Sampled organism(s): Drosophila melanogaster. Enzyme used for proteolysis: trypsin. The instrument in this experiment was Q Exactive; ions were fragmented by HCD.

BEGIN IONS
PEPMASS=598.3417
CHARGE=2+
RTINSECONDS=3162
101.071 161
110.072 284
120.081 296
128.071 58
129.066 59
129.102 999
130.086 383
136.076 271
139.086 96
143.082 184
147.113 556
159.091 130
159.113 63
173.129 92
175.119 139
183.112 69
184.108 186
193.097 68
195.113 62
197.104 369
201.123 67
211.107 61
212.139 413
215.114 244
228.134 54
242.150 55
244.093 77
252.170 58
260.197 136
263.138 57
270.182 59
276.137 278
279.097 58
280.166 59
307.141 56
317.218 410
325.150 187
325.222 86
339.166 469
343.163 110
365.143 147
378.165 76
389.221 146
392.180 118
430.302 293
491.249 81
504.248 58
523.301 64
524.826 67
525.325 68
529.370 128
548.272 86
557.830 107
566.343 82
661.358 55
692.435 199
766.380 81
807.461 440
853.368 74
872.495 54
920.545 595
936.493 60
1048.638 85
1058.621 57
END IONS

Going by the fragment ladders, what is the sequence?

The neutral mass is 1194.669 Da for the 2+ precursor at m/z 598.3417.

y series, C-terminal end first, starting from the mass of water plus a proton (19.018):
y1 147.113: +128.095 = K
y2 260.197: +113.084 = L/I
y3 317.218: +57.021 = G
y4 430.302: +113.084 = L/I
y5 529.370: +99.068 = V
y6 692.435: +163.065 = Y
y7 807.461: +115.026 = D
y8 920.545: +113.084 = L/I
y9 1048.638: +128.093 = K
The last y ion falls 147.04 short of MH+, which corresponds to M(+15.99)

b series from the N-terminal end, starting value H+ (1.007):
b2 276.137: +275.130 = a gap consistent with F + Q, or K + M(+15.99)
b3 389.221: +113.084 = L/I
b4 504.248: +115.027 = D
b6 766.380: +262.132 = a gap consistent with V + Y
b8 936.493: +170.113 = a gap consistent with A + V, or G + L/I
Difference between MH+ less water and the last b ion: 241.17 = a gap consistent with K + L/I

The matched peptide is M(ox)KLDYVLGLK, calculated mass 1194.668 Da. These steps cannot tell L from I.

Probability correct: 0.99
What each peak is: y1-H2O 129.10, y8 920.55, y1 147.11, y7 807.46, b2-CH4SO 212.14, y3 317.22, y1-NH3 130.09, y4 430.30, b2 276.14, imm(Y) 136.08, y6 692.44, b5-H2O++ 325.15, b3 389.22, y2 260.20, y5 529.37, internal-LDY 392.18, b3-CH4SO 325.22, y9 1048.64, parent-CH4SO++ 566.34, b6 766.38, internal-LDYV 491.25, internal-DYV 378.17, y9++ isotope 525.33, y9++ 524.83, b8 936.49, internal-VLG 270.18, b4 504.25, internal-DY 279.10, internal-YV 263.14